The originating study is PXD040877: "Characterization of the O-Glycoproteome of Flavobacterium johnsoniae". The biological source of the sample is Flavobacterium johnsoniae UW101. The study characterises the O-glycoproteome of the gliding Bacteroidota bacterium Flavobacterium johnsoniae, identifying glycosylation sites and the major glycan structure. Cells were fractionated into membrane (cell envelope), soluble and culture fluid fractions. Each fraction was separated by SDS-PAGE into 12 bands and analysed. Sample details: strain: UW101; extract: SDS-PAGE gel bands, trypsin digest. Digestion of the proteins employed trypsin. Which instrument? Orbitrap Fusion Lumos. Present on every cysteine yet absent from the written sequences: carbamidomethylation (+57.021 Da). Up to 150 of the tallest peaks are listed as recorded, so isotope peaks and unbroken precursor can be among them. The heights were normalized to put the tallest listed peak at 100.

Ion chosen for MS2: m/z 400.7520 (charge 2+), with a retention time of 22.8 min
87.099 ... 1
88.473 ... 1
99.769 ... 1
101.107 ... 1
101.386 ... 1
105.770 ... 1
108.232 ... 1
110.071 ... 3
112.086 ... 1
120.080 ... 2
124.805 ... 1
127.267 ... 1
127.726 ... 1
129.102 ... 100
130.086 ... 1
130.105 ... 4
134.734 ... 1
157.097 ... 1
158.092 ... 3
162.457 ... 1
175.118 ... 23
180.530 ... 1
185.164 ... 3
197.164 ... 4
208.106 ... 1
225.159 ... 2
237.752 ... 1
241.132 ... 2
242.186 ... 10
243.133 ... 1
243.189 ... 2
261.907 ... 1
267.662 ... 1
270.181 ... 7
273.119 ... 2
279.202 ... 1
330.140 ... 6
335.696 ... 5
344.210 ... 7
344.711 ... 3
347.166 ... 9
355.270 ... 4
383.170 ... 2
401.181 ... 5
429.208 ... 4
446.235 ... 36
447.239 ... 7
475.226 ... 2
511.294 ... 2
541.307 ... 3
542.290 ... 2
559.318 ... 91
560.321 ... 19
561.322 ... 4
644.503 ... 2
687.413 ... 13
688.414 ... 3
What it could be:
- IKIVGDR | 99%
Mods: none | Elemental formula: C35H65N11O10 | Calculated monoisotopic mass: 799.4916 Da | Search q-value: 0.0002 | From protein: UBA/THIF-type NAD/FAD binding protein (Fjoh_2776, A5FG62) | Residues: 78-84 | Stretches of unproven order: G5-D6
Ions assigned:
internal VG-CO: 129.102
y5: 559.318
y4: 446.235
y1: 175.118
y5 M+1: 560.321
y6: 687.413
b2: 242.186
y3: 347.166
y4 M+1: 447.239
y6^2: 344.210
internal IVG: 270.181
y3-NH3: 330.140
y6-NH3^2: 335.696
internal VG-CO M+1: 130.105
b3: 355.270
y4-NH3: 429.208
y5 M+2: 561.322
y5-H2O: 541.307
y1-NH3: 158.092
y6 M+1: 688.414
y6^2 M+1: 344.711
y2-NH3: 273.119
b2-NH3: 225.159
b2 M+1: 243.189
y5-NH3: 542.290
internal VG: 157.097
immonium R-NH3: 112.086
immonium K: 101.107